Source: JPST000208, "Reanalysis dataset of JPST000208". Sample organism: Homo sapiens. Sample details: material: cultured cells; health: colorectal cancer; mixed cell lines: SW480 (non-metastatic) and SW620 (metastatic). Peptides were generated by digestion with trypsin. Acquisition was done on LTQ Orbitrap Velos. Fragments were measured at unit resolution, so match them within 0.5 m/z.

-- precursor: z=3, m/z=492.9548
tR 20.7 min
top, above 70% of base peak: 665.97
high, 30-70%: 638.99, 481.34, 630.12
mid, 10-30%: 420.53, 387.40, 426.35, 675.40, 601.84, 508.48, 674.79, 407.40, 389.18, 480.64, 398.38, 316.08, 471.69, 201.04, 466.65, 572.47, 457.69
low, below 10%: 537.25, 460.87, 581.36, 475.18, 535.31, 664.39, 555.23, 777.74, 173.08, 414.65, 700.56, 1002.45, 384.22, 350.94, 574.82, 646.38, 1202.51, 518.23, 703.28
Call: AEDKQKLEFLKK, secure
Mods: none; Matched intensity: 64%; Bond coverage: 8 of 11; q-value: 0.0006; Stretches of unproven order: K4-K6, F9-L10
Labelled peaks: [(173.08, "a2"), (201.04, "b2"), (316.08, "b3"), (350.94, "b6^2+"), (389.18, "y6^2+"), (398.38, "b7-H2O^2+"), (407.40, "b7^2+"), (426.35, "y10^3+ or b4-H2O"), (471.69, "b8^2+"), (508.48, "y8-H2O^2+"), (518.23, "y4-NH3"), (535.31, "y4"), (555.23, "b5-NH3"), (572.47, "y9-H2O^2+ or b5"), (581.36, "y9^2+"), (601.84, "b10^2+"), (630.12, "y10-H2O^2+"), (638.99, "y10^2+"), (646.38, "y5-H2O"), (664.39, "y5"), (665.97, "b11^2+"), (700.56, "b6"), (703.28, "y11^2+"), (1202.51, "b10")]